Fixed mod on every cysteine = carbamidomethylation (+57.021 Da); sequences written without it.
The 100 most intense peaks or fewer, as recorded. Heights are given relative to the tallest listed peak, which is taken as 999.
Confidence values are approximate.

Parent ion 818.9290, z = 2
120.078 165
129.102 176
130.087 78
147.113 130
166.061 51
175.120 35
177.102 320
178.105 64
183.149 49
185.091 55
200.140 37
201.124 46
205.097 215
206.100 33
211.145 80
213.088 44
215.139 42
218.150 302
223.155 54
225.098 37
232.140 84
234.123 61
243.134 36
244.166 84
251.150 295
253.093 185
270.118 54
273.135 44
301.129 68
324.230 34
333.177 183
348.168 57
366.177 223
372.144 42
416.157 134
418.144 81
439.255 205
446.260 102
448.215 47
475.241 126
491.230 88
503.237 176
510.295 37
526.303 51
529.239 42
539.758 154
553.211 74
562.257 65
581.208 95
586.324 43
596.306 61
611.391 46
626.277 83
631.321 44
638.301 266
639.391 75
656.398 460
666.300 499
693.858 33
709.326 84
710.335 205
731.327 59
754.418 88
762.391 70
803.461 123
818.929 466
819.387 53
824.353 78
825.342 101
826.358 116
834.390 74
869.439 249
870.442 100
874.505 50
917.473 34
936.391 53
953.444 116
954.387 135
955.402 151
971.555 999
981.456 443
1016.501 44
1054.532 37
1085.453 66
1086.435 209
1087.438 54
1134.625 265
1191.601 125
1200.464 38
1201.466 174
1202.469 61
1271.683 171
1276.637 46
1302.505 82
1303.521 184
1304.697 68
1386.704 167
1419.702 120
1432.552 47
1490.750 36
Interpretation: LHDHYPAFPLIDAK
Estimated confidence: 0.99
Formula: C78H113N19O20
Calculated mass: 1635.8409 Da
Precursor error: +1.5 ppm
Cleavages seen: 13 of 13
Protein match: Uncharacterized protein (SMACR_06385, A0A8S8ZIQ0)
Protein's organism: Sordaria macrospora
Order taken from the database: none
Fragment assignments:
- 971.56: y9
- 666.30: b5
- 818.93: parent^2
- 656.40: y6
- 981.46: b8
- 218.15: y2
- 251.15: b2
- 638.30: a5
- 1134.63: y10
- 366.18: b3
- 439.26: PLID internal
- 253.09: HD internal
- 333.18: y3
- 129.10: y1-H2O
- 503.24: b4
- 1271.68: y11
- 1386.70: y12
- 120.08: imm. F
- 539.76: b9^2
- 416.16: DHY internal
- 147.11: y1
- 475.24: a4
- 1191.60: b10
- 803.46: y7
- 1419.70: b12
- 446.26: y4
- 491.23: b8^2
- 211.15: PL internal
- 130.09: y1-NH3
- 639.39: PAFPLI internal
- 834.39: b7
- 762.39: y13^2
- 301.13: HY internal
- 1304.70: b11
- 596.31: b10^2
- 348.17: b3-H2O
- 223.16: a2
- 526.30: PAFPL internal
- 874.51: y8
- 183.15: PL-CO internal
- 201.12: y2-NH3
- 273.14: HY-CO internal
- 510.30: PLIDA internal
- 200.14: y2-H2O
- 225.10: HD-CO internal
- 1490.75: b13
- 324.23: PLI internal
- 693.86: y12^2

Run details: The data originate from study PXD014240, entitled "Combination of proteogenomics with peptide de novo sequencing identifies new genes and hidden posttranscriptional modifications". The origin of the sample is Sordaria macrospora. The sample was digested using trypsin.